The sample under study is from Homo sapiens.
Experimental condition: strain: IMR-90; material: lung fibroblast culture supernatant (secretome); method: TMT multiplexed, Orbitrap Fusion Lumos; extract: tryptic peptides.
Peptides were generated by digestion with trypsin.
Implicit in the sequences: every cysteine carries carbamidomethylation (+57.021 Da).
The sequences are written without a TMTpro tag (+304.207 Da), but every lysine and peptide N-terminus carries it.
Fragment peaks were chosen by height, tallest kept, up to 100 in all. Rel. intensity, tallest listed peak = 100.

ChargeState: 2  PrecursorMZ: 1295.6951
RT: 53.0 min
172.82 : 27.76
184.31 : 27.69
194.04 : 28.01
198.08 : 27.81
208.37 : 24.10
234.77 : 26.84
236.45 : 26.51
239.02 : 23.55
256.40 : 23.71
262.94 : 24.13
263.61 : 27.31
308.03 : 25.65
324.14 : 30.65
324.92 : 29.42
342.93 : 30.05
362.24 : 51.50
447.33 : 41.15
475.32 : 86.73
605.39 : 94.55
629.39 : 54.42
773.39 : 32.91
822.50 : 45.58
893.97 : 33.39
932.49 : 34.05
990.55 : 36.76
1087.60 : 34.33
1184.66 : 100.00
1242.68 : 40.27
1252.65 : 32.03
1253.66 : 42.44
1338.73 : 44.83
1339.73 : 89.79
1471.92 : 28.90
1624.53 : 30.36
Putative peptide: GLPGPPGSNGNPGPPGPSGSPGK
ID confidence: 90%
PTMs: only the fixed ones; Monoisotopic mass: 2589.3796 Da; Intensity explained: 46%; Protein match: Collagen alpha-1(III) chain (COL3A1, P02461); Protein positions: 879-901; Precursor neutral mass: 2589.376 Da; Order not shown by the fragments: P3-G4, P5-N11, P12-G13, G16-S20, P21-K23
Marked peaks:
362.24,b(1)
447.33,a(2)
475.32,b(2)
605.39,y(3)
629.39,b(4)
990.55,y(8)
1087.60,y(9)
1184.66,y(10)
1252.65,b(11)
1253.66,b(11) iso1
1338.73,y(12)